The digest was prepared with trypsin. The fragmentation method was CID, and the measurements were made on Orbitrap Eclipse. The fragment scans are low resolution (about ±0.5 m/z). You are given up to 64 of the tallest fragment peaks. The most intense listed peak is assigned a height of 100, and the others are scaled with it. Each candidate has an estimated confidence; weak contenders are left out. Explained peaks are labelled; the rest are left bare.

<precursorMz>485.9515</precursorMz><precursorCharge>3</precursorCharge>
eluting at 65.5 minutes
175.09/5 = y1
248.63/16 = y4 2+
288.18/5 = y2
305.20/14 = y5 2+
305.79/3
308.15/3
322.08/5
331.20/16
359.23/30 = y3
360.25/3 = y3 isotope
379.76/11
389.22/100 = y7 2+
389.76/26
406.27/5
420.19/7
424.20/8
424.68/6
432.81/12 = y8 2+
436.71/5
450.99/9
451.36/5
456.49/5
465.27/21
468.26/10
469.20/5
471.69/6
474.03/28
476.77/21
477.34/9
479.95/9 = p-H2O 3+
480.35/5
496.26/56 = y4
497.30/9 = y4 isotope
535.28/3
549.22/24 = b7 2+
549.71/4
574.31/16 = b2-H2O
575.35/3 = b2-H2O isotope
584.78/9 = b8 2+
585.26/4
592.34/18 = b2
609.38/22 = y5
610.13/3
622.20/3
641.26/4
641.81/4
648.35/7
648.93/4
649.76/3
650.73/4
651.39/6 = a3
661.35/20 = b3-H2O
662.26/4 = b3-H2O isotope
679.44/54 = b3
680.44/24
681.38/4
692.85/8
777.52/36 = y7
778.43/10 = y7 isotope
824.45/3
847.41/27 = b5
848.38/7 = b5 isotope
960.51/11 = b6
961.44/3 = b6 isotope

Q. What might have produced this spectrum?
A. (+304.21)-WTSPALHALR, probability 0.99